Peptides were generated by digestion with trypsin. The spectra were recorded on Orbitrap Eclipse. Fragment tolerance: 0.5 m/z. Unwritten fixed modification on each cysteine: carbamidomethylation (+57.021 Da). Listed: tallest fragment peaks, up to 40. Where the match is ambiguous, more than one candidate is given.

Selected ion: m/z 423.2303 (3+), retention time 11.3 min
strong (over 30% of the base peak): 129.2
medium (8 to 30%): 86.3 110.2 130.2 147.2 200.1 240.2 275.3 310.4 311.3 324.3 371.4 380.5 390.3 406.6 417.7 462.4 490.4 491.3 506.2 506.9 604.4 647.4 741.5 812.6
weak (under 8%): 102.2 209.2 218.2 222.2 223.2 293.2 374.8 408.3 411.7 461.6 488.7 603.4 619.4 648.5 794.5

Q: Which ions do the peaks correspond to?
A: [(147.2, "y1"), (218.2, "y2"), (275.3, "y3"), (490.4, "y5"), (603.4, "y6"), (406.6, "y8++"), (506.2, "y10++"), (380.5, "y11+++"), (129.2, "y1-H2O"), (200.1, "y2-H2O"), (293.2, "y6-H2O++"), (794.5, "y8-NH3"), (240.2, "b2-H2O"), (647.4, "b6-H2O"), (324.3, "b6-H2O++"), (102.2, "a1"), (417.7, "precursor-H2O+++"), (86.3, "immonium L/I"), (110.2, "immonium H"), (648.5, "b6-H2O isotope")]

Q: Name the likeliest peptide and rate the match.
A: EKAQAHLTNGAK, 0.98